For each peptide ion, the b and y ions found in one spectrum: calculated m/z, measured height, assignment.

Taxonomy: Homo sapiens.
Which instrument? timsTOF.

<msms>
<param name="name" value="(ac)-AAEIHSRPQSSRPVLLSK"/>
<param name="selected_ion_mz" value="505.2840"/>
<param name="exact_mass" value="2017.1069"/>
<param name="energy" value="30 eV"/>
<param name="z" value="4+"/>
<masses>234.145 314.135 347.229 606.359 656.434 681.847 684.410 727.926 730.374 796.455 836.450 852.997 936.508 1114.658 1211.711</masses>
<heights>96 48 49 90 35 90 100 68 30 78 80 46 62 32 65</heights>
<annotation>"y2+" "b3+" "y3+" "y11++" "y6+" "b12++" "y12++" "y13++" "b13++" "y14++" "b15++" "y15++" "b17++" "y10+" "y11+"</annotation>
</msms>

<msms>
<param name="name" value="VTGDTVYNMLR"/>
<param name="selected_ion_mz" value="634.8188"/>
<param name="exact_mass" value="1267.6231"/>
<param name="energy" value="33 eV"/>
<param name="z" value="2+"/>
<masses>288.203 373.172 419.243 474.219 533.286 573.288 696.350 795.418 896.466 981.435 1011.493 1068.514 1169.562</masses>
<heights>32 57 67 51 47 20 49 58 17 24 33 100 71</heights>
<annotation>"y2+" "b4+" "y3+" "b5+" "y4+" "b6+" "y5+" "y6+" "y7+" "b9+" "y8+" "y9+" "y10+"</annotation>
</msms>

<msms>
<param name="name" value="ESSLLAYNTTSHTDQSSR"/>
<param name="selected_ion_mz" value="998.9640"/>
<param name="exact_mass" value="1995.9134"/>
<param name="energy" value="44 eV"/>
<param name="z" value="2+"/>
<masses>477.242 530.282 601.319 764.383 917.407 1080.521 1233.545 1405.659 1467.646</masses>
<heights>82 100 72 69 77 52 57 52 74</heights>
<annotation>"y4+" "b5+" "b6+" "b7+" "y8+" "b10+" "y11+" "b13+" "y13+"</annotation>
</msms>

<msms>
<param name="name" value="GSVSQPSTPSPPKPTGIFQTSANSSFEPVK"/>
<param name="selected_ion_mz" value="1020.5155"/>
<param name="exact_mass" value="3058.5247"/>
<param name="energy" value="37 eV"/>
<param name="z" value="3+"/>
<masses>331.161 459.220 793.409 905.455 907.452 928.437 978.489 1065.521 1158.597 1294.627 1301.163</masses>
<heights>48 69 53 56 40 29 31 57 100 30 51</heights>
<annotation>"b4+" "b5+" "y7+" "y17++" "y8+" "b10+" "y9+" "y10+" "y22++" "y12+" "y25++"</annotation>
</msms>

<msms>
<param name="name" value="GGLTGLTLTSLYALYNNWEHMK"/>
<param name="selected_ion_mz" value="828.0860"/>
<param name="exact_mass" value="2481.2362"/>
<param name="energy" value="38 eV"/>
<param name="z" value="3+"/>
<masses>329.182 386.203 415.212 499.287 600.335 730.334 814.467 834.896 941.961 958.420 992.485 1014.583 1049.027 1077.538 1121.483 1128.062 1234.567 1248.683 1305.604</masses>
<heights>31 19 100 21 29 21 21 46 53 52 54 22 31 88 33 30 16 35 33</heights>
<annotation>"b4+" "b5+" "y3+" "b6+" "b7+" "y5+" "b9+" "y13++" "y15++" "y7+" "y16++" "b11+" "y17++" "y18++" "y8+" "y19++" "y9+" "b13+" "y10+"</annotation>
</msms>

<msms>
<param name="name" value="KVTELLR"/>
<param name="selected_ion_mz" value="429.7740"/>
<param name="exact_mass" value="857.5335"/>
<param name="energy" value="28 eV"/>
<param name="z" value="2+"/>
<masses>288.203 401.287 458.261 530.330 571.345 631.377 684.429 730.446</masses>
<heights>4 11 13 9 6 100 8 40</heights>
<annotation>"y2+" "y3+" "b4+" "y4+" "b5+" "y5+" "b6+" "y6+"</annotation>
</msms>

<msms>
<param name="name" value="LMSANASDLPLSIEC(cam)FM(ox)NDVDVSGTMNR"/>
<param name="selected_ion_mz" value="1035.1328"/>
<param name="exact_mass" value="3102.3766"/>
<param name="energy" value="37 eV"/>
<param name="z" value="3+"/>
<masses>289.162 578.271 588.281 604.272 665.304 764.372 790.340 879.399 895.861 903.424 995.919 1000.477 1093.494 1100.987 1113.561 1200.593 1207.537 1258.559 1354.573</masses>
<heights>49 57 37 57 55 100 77 55 47 28 66 64 54 51 34 33 40 35 57</heights>
<annotation>"y2+" "y5+" "b6+" "y11++" "y6+" "y7+" "b8+" "y8+" "y15++" "b9+" "y17++" "b10+" "y10+" "y19++" "b11+" "b12+" "y11+" "y22++" "y12+"</annotation>
</msms>

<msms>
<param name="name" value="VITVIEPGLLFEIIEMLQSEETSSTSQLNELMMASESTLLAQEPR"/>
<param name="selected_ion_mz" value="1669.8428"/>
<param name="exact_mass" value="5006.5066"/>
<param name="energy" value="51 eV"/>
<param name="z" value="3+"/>
<masses>401.214 526.360 529.273 600.310 655.403 713.394 809.477 1218.591 1230.632 1301.670 1485.189 1549.219</masses>
<heights>81 56 72 53 55 52 44 97 42 100 78 56</heights>
<annotation>"y3+" "b5+" "y4+" "y5+" "b6+" "y6+" "b8+" "y22++" "y11+" "y12+" "y27++" "y28++"</annotation>
</msms>